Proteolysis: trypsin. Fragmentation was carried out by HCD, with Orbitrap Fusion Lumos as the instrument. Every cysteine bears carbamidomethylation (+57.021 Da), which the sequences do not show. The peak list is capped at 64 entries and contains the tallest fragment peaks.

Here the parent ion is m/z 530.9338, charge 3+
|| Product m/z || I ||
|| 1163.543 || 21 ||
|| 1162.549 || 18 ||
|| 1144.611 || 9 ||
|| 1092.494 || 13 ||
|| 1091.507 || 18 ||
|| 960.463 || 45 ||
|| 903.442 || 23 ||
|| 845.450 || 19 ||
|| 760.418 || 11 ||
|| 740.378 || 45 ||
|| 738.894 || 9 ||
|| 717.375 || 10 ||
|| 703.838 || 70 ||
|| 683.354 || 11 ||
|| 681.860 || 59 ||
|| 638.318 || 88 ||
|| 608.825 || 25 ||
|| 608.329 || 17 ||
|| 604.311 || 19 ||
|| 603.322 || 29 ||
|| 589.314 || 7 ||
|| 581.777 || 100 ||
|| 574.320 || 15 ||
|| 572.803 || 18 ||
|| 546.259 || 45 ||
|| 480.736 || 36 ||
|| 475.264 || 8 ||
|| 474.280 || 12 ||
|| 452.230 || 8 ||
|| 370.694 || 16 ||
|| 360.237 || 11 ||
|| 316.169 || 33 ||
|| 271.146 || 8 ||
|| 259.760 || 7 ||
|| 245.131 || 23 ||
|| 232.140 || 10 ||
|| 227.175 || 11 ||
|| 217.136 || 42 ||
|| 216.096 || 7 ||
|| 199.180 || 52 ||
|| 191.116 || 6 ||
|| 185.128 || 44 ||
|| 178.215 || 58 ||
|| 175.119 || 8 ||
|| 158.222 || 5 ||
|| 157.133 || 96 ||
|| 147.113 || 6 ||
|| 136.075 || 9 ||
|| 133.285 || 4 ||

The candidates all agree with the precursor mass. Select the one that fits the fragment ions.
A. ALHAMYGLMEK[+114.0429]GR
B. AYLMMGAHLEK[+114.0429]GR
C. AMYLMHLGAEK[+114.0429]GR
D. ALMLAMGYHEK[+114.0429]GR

Chosen: D (ALMLAMGYHEK[+114.0429]GR).

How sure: 0.99
Explained peaks:
175.119: y1 +R
232.140: y2 +G
474.280: y3 +K[+114.0429]
603.322: y4 +E
740.378: y5 +H
370.694: y5 2+
903.442: y6 +Y
452.230: y6 2+
960.463: y7 +G
480.736: y7 2+
1091.507: y8 +M
546.259: y8 2+
1162.549: y9 +A
581.777: y9 2+
638.318: y10 2+ +L
703.838: y11 2+ +M
185.128: b2 +AL
316.169: b3 +M
157.133: a2
217.136: int. LM-CO
245.131: int. LM
136.075: imm(Y)
1163.543: y9 isotope